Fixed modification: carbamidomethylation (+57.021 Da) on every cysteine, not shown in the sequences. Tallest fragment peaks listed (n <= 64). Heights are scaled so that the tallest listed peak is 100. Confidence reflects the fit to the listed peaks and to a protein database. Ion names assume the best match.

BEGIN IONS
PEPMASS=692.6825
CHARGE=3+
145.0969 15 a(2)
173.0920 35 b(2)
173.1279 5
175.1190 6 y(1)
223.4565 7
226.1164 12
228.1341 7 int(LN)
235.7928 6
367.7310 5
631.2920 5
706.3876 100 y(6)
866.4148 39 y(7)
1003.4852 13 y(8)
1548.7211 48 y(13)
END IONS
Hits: {"TALNKPYGEVHCPSFVTR": 0.90}
Modified residues: only the fixed ones; Elemental formula: C92H142N26O27S; Error: -0.1 ppm; Explained intensity: 86%; Cleavages seen: 6 of 17; Source protein: Putative fumarylacetoacetate hydrolase (NVIE_008040, A0A060HI98); Protein's organism: Nitrososphaera viennensis; Measured neutral mass: 2075.026 Da; Stretches of unproven order: T1-A2, L3-K5, P6-V10, P13-T17

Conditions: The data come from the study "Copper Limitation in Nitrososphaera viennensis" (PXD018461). Species of origin: Nitrososphaera viennensis EN76. Recorded for this sample: strain: EN76; material: cells; treatment: copper limitation (TETA chelator); time: 13 days; extract: TRIzol protein extract. The peptides result from digestion with trypsin. Note that the instrument was Q Exactive Plus. Multiply charged fragments may be listed at their singly charged m/z, since the data were charge-deconvoluted.